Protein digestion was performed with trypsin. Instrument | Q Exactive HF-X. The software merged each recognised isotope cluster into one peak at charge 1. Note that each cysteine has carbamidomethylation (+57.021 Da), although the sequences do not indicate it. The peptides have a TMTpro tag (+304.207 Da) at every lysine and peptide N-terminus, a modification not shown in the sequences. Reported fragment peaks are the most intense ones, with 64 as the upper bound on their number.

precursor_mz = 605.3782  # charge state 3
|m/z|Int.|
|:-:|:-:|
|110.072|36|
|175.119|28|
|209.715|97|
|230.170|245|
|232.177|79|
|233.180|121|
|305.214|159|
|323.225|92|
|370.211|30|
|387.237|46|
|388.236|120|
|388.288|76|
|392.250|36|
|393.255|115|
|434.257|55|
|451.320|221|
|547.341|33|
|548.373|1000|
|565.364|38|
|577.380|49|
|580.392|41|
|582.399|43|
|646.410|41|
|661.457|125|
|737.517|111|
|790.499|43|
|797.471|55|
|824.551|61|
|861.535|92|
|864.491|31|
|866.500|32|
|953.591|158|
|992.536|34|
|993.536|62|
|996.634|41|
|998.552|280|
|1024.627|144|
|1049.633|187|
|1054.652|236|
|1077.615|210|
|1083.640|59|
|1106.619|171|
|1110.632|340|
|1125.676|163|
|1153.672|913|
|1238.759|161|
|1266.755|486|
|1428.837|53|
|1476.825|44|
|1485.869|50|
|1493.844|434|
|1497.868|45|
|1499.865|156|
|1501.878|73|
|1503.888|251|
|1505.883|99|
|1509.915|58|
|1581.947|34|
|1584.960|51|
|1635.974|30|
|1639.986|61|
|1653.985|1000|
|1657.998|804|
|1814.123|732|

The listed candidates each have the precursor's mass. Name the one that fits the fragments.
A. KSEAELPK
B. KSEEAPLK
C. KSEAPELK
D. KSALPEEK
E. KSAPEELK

A (KSEAELPK).

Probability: 99%
Assignments: cleaved tag 305.214 | y4-NH3(2+) 387.237 | y1 451.320 | y2 548.373 | y3 661.457 | b1 737.517 | y4 790.499 | b2 824.551 | y5 861.535 | b3 953.591 | a4 996.634 | b4 1024.627 | y7 1077.615 | a5 1125.676 | b5 1153.672 | a6 1238.759 | b6 1266.755 | precursor 1814.123